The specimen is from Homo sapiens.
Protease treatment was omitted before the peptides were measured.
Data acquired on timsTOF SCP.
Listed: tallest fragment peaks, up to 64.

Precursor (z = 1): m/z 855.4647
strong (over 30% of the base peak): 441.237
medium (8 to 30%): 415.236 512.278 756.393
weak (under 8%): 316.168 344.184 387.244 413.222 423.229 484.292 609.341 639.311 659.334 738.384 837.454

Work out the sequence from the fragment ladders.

Precursor m/z 855.4647, charge 1+, neutral mass 854.457 Da.

y ladder, starting at 19.018 for water plus a proton, read from the C-terminus:
y ion 441.237: +422.219 = residues not identified by this step
y ion 659.334: +218.097 = possibly A + F (order not shown)
y ion 756.393: +97.059 = P
From the final y ion to the whole peptide (MH+): 99.07 = V

From a start of one proton (1.007), the b ions read from the N-terminal end:
b ion 415.236: +414.229 = residues not identified by this step
b ion 512.278: +97.042 = P
b ion 609.341: +97.063 = P
b ion 738.384: +129.043 = E
Difference between MH+ less water and the last b ion: 99.07 = V

What the steps support is VP<218.097>PPEV; they leave the rest open.

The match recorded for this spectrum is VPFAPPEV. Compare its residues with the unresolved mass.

- FA: calculated 218.106, observed 218.097
Calculated mass 854.454 Da; observed 854.457 Da.

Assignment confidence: 99%
Labelled peaks: internal PFA (316.168); a4 (387.244); internal PFAP (413.222); b4 (415.236); y4-H2O (423.229); y4 (441.237); a5 (484.292); b5 (512.278); b6 (609.341); internal PFAPPE (639.311); y6 (659.334); b7 (738.384); y7 (756.393); precursor-H2O (837.454)